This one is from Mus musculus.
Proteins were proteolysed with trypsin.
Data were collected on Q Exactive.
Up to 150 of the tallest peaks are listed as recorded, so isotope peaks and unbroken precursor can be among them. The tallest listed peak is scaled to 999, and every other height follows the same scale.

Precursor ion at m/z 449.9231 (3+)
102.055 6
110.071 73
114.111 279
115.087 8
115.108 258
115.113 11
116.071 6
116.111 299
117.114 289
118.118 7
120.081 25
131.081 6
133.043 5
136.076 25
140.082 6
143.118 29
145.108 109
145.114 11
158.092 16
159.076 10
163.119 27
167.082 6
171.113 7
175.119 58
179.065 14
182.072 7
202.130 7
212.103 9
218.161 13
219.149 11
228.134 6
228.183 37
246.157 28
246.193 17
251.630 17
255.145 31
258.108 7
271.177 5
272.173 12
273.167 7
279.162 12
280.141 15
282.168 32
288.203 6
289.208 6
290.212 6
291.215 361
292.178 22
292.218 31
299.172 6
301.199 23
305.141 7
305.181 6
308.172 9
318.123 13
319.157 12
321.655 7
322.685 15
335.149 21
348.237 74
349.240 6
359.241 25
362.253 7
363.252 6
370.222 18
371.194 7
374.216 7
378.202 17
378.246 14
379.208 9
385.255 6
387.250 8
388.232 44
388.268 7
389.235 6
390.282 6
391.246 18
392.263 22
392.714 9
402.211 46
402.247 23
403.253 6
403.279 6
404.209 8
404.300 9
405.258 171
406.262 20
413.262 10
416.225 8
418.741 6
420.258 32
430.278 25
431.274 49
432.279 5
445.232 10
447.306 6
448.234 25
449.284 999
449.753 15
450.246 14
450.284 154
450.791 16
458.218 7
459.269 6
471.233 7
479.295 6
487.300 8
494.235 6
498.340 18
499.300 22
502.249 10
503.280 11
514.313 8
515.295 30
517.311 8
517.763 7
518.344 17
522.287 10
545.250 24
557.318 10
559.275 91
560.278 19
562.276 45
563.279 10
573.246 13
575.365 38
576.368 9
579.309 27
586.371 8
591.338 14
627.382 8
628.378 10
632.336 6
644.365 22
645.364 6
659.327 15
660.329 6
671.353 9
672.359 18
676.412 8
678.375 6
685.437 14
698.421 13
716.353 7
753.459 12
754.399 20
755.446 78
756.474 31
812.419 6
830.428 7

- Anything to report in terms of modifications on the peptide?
  Yes, the peptide bears an iTRAQ 4-plex tag on the N-terminus and an iTRAQ 4-plex tag on K10.

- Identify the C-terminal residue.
  Lysine, i.e. K.

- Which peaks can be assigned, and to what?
  Imm-H = 110.071, reporter ion = 114.111, reporter ion = 115.108, reporter ion = 115.113, reporter ion = 116.111, reporter ion = 117.114, reporter ion isotope = 118.118, Imm-Y = 136.076, tag ion = 145.108, int GGL = 228.134, b3^2 = 251.630, b4^2 = 280.141, b1 = 282.168, y1 = 291.215, y1 isotope = 292.218, b6-H2O^2 = 378.202, y2-H2O = 387.250, y2-NH3 = 388.232, y2-NH3 isotope = 389.235, y2 = 405.258, y2 isotope = 406.262, b2 = 445.232, b3 = 502.249, y3 = 518.344, b4 = 559.275, b4 isotope = 560.278, y4 = 575.365, y4 isotope = 576.368, a5 = 644.365, a5 isotope = 645.364, b5 = 672.359, y5 = 676.412, b7-H2O = 812.419, b7 = 830.428

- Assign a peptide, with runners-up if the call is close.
  1) [+144.1021]-HYGGLTGLNK[+144.1021] [near certain, 99%]

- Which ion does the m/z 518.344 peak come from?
  The signal at m/z 518.344 corresponds to y3, namely the last 3 residues (LNK), charge 1+.

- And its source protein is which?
  Phosphoglycerate mutase 2 (Pgam2, O70250), residues 91 to 100; number of other genes with the same peptide: 1.

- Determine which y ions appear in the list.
  y1, y2, y3, y4 and y5.